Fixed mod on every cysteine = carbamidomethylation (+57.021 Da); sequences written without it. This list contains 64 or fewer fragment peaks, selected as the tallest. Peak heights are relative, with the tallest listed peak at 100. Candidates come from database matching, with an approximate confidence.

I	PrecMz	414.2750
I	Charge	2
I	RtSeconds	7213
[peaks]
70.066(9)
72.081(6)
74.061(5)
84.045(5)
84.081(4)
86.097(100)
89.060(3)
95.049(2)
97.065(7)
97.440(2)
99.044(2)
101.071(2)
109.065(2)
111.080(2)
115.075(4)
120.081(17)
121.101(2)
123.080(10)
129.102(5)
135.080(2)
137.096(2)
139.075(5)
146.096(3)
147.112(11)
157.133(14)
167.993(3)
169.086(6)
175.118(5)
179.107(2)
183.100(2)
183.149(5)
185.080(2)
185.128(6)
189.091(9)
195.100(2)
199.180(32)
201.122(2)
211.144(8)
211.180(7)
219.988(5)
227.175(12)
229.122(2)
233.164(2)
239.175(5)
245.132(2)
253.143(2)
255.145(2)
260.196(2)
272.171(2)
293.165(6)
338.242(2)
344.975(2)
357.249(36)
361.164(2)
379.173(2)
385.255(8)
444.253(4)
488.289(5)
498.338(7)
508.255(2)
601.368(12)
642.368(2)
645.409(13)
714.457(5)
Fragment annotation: Imm-P (70.07), Imm-K-NH3 (84.08), Imm-L/I (86.10), y1-H2O (129.10), y1 (147.11), internal PL-CO (183.15), a2 (199.18), internal PL (211.14), b2 (227.18), internal LM (245.13), y2 (260.20), y3 (357.25), y4 (488.29), y5 (601.37), y6 (714.46)
Peptide candidates:
#1 LLLMPLK	high
Formula: C40H74N8O8S; Error: +0.5 ppm; Intensity explained: 55%; Bond coverage: 6 of 6; Taxon: Mus musculus; Measured neutral mass: 826.535 Da

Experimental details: The biological source of the sample is Mus musculus. Whole brain lysate pretreated with GDP or GTPγS; anti-Gαo or control IgG crosslinked-bead IP; short SDS-PAGE gel plug, in-gel trypsin digestion; nanoACQUITY UPLC C18, Q Exactive Plus DDA HCD. Digestion enzyme: trypsin. MS instrument: Q Exactive Plus.